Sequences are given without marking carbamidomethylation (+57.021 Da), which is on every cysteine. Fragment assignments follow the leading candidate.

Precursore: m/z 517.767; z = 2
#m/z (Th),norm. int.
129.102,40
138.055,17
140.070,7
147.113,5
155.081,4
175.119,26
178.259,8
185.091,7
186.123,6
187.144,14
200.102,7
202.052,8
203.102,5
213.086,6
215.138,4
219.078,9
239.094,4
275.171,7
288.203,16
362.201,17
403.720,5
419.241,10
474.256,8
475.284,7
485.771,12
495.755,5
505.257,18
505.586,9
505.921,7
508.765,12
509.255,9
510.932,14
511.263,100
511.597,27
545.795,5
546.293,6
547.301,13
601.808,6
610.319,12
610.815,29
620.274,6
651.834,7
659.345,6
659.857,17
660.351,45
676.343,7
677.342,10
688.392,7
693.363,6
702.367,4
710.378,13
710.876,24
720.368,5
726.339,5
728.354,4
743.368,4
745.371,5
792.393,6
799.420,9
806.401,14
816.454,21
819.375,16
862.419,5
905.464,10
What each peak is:
- 275.171: y_3
- 362.201: y_4
- 475.284: y_5
- 688.392: y_7
- 816.454: y_8
- 219.078: b_2
- 799.420: y_8-17
- 155.081: b_2-64
- 508.765: prec-18^2+
- 509.255: prec-17^2+
Likeliest peptide: AM[Oxidation]QNVLSGKA
ID confidence: probable
Not ruled out: nothing close
Modified residues: oxidation on M2
Formula: C42H75N13O15S
Matched intensity: 13%
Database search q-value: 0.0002
Species: Mus musculus
Stretches of unproven order: A1-M2, N4-V5, G8-A10

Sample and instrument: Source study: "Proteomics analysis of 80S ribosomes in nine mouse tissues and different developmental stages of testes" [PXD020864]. Material from Mus musculus was analysed. Conditions of this sample: material: kidney; time: adult; extract: 80S ribosome (monosome) proteins. The proteins were cleaved with trypsin. How were the spectra acquired? On Orbitrap Fusion Lumos, using HCD.